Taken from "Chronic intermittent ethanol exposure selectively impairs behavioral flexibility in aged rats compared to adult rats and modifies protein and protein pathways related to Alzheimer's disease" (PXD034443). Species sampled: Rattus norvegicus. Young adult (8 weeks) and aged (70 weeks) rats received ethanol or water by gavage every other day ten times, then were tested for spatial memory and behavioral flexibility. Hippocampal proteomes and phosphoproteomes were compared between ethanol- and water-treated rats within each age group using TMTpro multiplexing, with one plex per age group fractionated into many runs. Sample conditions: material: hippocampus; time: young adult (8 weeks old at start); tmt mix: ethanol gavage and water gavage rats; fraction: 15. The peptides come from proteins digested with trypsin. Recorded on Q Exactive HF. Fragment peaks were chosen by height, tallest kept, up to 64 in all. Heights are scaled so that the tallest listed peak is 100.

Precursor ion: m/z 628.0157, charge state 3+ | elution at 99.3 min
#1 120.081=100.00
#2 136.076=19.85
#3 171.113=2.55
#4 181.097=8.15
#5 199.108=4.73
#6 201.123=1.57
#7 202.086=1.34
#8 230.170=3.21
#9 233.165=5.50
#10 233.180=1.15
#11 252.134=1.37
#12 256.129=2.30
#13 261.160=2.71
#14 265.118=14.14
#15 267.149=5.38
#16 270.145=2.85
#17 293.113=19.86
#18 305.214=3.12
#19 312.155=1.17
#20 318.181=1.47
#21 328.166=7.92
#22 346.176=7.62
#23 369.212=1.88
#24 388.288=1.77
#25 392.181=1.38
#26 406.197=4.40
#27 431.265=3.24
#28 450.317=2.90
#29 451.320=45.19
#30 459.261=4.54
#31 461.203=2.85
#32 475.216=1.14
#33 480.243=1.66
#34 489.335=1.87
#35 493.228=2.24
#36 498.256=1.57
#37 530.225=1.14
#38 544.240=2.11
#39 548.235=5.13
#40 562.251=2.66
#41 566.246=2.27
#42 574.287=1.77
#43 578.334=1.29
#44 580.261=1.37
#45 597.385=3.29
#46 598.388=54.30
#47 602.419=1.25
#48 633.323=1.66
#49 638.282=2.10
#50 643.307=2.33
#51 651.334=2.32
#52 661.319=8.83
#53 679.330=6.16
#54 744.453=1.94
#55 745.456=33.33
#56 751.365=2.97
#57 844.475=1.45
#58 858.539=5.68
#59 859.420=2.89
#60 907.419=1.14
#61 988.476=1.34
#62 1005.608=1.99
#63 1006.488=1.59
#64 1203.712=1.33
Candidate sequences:
- YEISSVPTFLFFK(tmtpro) [very high, 99%]
Mass error: +0.2 ppm
Intensity explained: 84%
Backbone bonds with an ion: 10 of 12
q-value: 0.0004
Taxon: Rattus norvegicus
Residues the ladder does not order: Y1-E2, P7-T8
Ion assignments: Imm-F 120.081, y2 598.388, y1 451.320, y3 745.456, b2 293.113, Imm-Y 136.076, a2 265.118, b6-H2O 661.319, int. PT-H2O 181.097, int. PTF-H2O 328.166, int. PTF 346.176, b6 679.330, y4 858.539, int. FL-CO 233.165, int. PT 199.108, int. PTFL 459.261, b3 406.197, cleaved tag 305.214, b8-H2O 859.420, int. FL 261.160, b5-H2O 562.251, int. PT-CO 171.113, a6 651.334, b4 493.228, y5 1005.608, b9-H2O 1006.488, int. IS 201.123, b5 580.261, y7 1203.712, b4-H2O 475.216